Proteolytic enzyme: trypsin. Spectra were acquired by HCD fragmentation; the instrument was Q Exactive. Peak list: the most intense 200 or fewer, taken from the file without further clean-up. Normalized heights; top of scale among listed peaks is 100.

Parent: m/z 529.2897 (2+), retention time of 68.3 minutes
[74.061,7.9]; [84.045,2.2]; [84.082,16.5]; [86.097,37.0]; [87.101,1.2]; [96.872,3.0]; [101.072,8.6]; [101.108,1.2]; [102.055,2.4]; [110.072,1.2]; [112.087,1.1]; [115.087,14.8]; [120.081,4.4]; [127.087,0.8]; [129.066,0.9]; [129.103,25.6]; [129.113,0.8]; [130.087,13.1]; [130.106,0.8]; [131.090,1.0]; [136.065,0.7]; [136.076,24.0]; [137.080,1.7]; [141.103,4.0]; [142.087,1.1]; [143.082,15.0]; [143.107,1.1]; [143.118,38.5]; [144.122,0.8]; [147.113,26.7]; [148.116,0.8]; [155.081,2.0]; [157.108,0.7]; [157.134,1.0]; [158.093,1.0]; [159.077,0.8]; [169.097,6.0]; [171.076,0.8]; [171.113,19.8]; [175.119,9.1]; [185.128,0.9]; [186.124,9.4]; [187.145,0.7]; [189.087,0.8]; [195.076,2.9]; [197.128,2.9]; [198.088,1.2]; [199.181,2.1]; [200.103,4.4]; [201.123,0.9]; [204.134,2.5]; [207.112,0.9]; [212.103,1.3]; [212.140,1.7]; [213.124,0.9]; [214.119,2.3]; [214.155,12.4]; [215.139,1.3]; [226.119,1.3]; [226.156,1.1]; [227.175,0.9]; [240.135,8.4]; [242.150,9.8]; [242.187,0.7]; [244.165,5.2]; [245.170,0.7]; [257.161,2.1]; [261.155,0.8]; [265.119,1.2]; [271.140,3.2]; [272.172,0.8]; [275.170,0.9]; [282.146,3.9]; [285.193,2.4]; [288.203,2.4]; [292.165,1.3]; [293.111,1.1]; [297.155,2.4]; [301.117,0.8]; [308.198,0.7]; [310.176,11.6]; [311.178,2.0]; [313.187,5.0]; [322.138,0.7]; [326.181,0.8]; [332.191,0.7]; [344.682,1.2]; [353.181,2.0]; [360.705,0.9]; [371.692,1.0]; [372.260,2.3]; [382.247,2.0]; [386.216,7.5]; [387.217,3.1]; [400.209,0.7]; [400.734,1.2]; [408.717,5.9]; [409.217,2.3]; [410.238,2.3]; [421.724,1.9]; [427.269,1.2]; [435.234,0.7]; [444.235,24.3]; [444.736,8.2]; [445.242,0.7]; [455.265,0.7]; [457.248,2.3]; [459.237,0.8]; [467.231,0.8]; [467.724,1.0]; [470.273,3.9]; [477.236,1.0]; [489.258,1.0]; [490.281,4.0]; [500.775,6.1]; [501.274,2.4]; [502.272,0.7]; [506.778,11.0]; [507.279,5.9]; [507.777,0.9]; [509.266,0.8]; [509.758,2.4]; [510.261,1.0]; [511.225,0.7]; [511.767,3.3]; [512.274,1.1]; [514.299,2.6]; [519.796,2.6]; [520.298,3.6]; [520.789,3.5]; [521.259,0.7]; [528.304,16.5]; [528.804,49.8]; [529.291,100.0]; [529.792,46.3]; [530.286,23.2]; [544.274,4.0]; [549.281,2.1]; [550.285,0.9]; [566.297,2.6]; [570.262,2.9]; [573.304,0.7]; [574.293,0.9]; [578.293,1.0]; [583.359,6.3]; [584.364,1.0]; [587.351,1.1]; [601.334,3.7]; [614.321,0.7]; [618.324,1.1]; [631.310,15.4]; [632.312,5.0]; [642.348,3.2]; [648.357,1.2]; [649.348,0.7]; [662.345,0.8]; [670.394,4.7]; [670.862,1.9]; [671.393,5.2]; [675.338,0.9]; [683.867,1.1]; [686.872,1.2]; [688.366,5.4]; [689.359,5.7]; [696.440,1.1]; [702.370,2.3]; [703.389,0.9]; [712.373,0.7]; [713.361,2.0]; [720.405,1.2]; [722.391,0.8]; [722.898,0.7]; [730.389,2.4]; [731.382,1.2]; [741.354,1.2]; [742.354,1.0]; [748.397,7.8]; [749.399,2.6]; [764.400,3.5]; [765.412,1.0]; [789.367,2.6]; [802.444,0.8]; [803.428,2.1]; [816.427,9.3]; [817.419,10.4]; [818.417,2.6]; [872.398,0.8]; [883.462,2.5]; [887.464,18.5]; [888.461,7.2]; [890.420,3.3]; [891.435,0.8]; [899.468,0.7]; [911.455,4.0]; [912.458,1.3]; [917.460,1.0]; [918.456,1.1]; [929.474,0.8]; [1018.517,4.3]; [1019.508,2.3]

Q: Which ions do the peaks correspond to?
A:
mz,ion
147.113,y1
310.176,y2
457.248,y3
544.274,y4
631.310,y5
816.427,y6
408.717,y6^2+
887.464,y7
444.235,y7^2+
500.775,y8^2+
171.113,b2
242.150,b3
427.269,b4
514.299,b5
601.334,b6
748.397,b7
911.455,b8
129.103,y1-H2O
130.087,y1-NH3
435.234,y7-H2O^2+
410.238,b4-NH3
292.165,b6-H2O^2+
730.389,b7-H2O
143.118,a2
214.155,a3
720.405,a7
529.291,p^2+
157.134,internal LA-CO
185.128,internal LA
257.161,internal AK(cam)
322.138,internal SSF
84.082,Imm-K-NH3
86.097,Imm-L/I
101.108,Imm-K
120.081,Imm-F
136.076,Imm-Y
87.101,Imm-L/I isotope
130.106,y1-H2O isotope
131.090,y1-NH3 isotope
137.080,Imm-Y isotope
144.122,a2 isotope
148.116,y1 isotope
311.178,y2 isotope
409.217,y6^2+ isotope
444.736,y7^2+ isotope
445.242,y7^2+ 2nd isotope
501.274,y8^2+ isotope
529.792,p^2+ isotope
632.312,y5 isotope
749.399,b7 isotope
888.461,y7 isotope
912.458,b8 isotope

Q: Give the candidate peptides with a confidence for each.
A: GLAK(cam)SSFYK, probability 0.90

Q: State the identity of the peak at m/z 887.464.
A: m/z 887.464 = y7; the last 7 residues (AKSSFYK), charge 1+.